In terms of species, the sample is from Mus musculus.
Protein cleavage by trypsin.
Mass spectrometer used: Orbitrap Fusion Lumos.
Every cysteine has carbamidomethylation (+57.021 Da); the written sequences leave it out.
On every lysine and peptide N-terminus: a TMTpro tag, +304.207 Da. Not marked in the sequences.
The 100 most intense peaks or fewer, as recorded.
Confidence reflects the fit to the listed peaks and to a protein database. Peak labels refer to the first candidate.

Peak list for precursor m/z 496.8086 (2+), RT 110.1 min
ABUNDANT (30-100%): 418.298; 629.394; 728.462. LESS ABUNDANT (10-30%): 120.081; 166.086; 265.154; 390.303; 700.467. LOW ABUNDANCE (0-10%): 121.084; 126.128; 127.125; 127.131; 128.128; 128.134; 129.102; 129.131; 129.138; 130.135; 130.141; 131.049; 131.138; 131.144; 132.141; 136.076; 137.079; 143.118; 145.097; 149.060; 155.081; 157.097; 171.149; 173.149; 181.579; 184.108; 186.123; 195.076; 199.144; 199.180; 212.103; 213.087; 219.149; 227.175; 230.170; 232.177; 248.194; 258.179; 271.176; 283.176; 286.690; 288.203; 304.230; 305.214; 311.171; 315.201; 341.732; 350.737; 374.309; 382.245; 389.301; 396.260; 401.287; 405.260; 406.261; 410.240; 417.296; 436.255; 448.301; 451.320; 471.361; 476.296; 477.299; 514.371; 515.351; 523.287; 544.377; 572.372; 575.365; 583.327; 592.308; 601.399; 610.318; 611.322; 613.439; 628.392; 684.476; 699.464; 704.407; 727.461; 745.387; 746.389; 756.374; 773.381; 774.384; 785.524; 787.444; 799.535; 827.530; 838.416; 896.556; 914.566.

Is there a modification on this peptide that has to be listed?
Negative.

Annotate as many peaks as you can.
y1 at 166.086; y2 at 265.154; b1 at 418.298; b2 at 515.351; b3 at 572.372; b4 at 629.394; b5 at 728.462; b6 at 827.530; a1 at 390.303; a3 at 544.377; a4 at 601.399; a5 at 700.467; a6 at 799.535; int(GV-CO) at 129.102; int(PG) at 155.081; int(GV) at 157.097; int(VV-CO) at 171.149; int(VV) at 199.144; int(PGG) at 212.103; int(PGGV) at 311.171; int(PGGVV) at 410.240; imm F at 120.081; whole tag at 305.214; reporter ion at 126.128; reporter ion at 127.125; reporter ion at 127.131; reporter ion at 128.128; reporter ion at 128.134; reporter ion at 129.131; reporter ion at 129.138; reporter ion at 130.135; reporter ion at 130.141; reporter ion at 131.138; reporter ion at 131.144; reporter ion at 132.141; imm F M+1 at 121.084

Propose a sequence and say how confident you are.
LPGGVVF
Estimated confidence: 98%
Other candidates: n/a

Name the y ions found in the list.
y1 and y2.

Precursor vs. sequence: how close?
m/z calculated: 496.8086. Resulting error: -0.1 ppm.